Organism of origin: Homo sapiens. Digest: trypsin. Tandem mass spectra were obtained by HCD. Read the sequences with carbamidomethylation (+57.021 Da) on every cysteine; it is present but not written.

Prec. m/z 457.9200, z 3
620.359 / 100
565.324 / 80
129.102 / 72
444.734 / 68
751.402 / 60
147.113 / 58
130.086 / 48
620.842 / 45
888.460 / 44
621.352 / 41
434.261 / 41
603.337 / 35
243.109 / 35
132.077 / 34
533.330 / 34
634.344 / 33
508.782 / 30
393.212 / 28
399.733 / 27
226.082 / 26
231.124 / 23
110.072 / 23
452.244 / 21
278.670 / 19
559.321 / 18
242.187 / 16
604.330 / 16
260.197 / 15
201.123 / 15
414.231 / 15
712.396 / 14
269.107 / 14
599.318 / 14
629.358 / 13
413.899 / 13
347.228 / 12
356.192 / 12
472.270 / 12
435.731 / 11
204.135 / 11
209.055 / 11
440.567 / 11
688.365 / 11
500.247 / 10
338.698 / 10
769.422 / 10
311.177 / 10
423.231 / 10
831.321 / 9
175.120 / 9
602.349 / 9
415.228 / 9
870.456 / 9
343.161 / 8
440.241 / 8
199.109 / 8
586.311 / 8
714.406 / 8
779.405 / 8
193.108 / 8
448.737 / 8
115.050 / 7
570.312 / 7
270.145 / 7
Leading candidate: NQLKHMSVSSIK
Certainty: 99%
Competing matches: -
Modifications: none
Chemical formula: C58H102N18O18S
Calculated monoisotopic mass: 1370.7340 Da
Matched intensity: 68%
Bond coverage: 11 of 11
Order not fixed by the main ion series: none
Fragment matches:
y1: 147.113
y2: 260.197
y3: 347.228
y4: 434.261
y5: 533.330
y6: 620.359
y7: 751.402
y8: 888.460
y8++: 444.734
y9++: 508.782
y10++: 565.324
y11++: 629.358
b2: 243.109
b3: 356.192
b5: 621.352
b5++: 311.177
y1-H2O: 129.102
y1-NH3: 130.086
y2-H2O: 242.187
y6-H2O: 602.349
y8-H2O: 870.456
y8-H2O++: 435.731
y11-NH3++: 620.842
b2-NH3: 226.082
b5-H2O: 603.337
p-NH3+++: 452.244
int. SI: 201.123
int. HM: 269.107
H immonium: 110.072